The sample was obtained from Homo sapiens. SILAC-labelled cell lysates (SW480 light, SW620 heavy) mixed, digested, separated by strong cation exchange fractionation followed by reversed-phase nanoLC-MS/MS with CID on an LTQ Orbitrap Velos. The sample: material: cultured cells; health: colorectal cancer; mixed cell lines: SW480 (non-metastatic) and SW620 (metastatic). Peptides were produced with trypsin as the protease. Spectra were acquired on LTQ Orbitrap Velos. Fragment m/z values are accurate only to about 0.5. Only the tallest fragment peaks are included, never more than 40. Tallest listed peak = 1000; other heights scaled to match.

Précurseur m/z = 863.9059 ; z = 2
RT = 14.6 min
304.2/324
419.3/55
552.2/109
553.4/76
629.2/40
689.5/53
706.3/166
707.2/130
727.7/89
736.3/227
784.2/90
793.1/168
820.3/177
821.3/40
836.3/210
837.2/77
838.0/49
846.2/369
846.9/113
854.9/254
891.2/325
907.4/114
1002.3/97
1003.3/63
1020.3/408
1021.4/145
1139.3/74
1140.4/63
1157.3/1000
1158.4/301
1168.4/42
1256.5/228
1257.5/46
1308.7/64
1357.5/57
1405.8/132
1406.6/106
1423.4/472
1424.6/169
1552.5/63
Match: AALNTVHEANGTEDER
Estimated confidence: very high
Modified residues: none; Calculated monoisotopic mass: 1725.7918 Da; Precursor error: +3.1 ppm; Matched intensity: 80%; Bonds covered: 12 of 15; Source protein: LIM and senescent cell antigen-like-containing domain protein 3 (LIMS3, P0CW19); Organism: Homo sapiens; Measured neutral mass: 1725.797 Da; Stretches of unproven order: G11-E13
Ions assigned: 1157.3 (y10), 1423.4 (b14), 1020.3 (y9), 891.2 (y8), 304.2 (y2), 1158.4 (y10 M+1), 854.9 (p-H2O^2+), 1256.5 (y11), 736.3 (y13^2+), 836.3 (b8), 820.3 (y7), 1424.6 (b14 M+1), 793.1 (y14^2+), 706.3 (y6), 907.4 (b9), 552.2 (b6-H2O), 1406.6 (b14-NH3), 1002.3 (y9-H2O), 837.2 (b8 M+1), 1139.3 (y10-H2O), 1308.7 (b13), 1552.5 (b15), 1357.5 (y12), 419.3 (y3), 689.5 (b7-H2O), 1257.5 (y11 M+1), 629.2 (y11^2+), 821.3 (y7 M+1)